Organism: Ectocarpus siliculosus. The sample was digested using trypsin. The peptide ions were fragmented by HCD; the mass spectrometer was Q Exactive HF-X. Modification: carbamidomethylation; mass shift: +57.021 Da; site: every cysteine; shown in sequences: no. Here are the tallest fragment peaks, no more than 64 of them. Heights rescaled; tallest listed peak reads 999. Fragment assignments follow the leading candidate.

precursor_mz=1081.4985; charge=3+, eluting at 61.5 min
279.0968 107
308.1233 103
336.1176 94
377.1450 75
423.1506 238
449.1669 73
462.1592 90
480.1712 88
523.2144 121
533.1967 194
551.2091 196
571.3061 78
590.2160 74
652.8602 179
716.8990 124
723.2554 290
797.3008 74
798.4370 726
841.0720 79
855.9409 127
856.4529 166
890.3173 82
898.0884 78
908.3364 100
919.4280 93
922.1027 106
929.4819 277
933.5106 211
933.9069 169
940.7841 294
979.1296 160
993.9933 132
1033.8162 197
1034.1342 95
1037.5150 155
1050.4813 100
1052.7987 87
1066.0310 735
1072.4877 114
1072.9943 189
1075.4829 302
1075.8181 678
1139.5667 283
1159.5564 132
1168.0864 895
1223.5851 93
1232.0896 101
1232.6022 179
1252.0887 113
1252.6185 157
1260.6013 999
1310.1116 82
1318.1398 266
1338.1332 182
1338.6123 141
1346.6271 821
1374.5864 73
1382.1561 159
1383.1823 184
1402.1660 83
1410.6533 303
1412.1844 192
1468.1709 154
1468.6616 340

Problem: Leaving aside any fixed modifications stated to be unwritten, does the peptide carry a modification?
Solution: Yes, it bears deamidation on N4.

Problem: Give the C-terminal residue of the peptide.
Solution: Arginine, written R.

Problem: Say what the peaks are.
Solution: int YN[Deamidated] (279.0968), b3 (308.1233), int GYN[Deamidated] (336.1176), b4 (423.1506), b5-H2O (462.1592), b5 (480.1712), a6 (523.2144), b6-H2O (533.1967), b6 (551.2091), b7-H2O (590.2160), y11^2 (652.8602), y12^2 (716.8990), b8 (723.2554), y13^2 (798.4370), y14^2 (855.9409), b10-H2O (890.3173), b10 (908.3364), y15^2 (929.4819), y8 (933.5106), y16^2 (993.9933), y17^2 (1037.5150), y18^2 (1066.0310), parent-H2O^3 (1075.4829), parent-NH3^3 (1075.8181), y19^2 (1139.5667), y20-NH3^2 (1159.5564), y20^2 (1168.0864), y21-NH3^2 (1223.5851), y21^2 (1232.0896), y22-NH3^2 (1252.0887), y22^2 (1260.6013), y23^2 (1318.1398), y24-NH3^2 (1338.1332), y24^2 (1346.6271), y25^2 (1382.1561), y26-NH3^2 (1402.1660), y26^2 (1410.6533), y27^2 (1468.1709), y27^2 iso1 (1468.6616)

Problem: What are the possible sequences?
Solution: {"SGYN[Deamidated]GAGDGQGFGSEFDYKNRTPLGTVYQR": "99%"}

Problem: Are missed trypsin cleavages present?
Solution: After K19 and R21; 2 in total.

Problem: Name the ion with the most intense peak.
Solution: mz=1260.6013; ion=y22^2; description=the last 22 residues (GQGFGSEFDYKNRTPLGTVYQR), charge 2+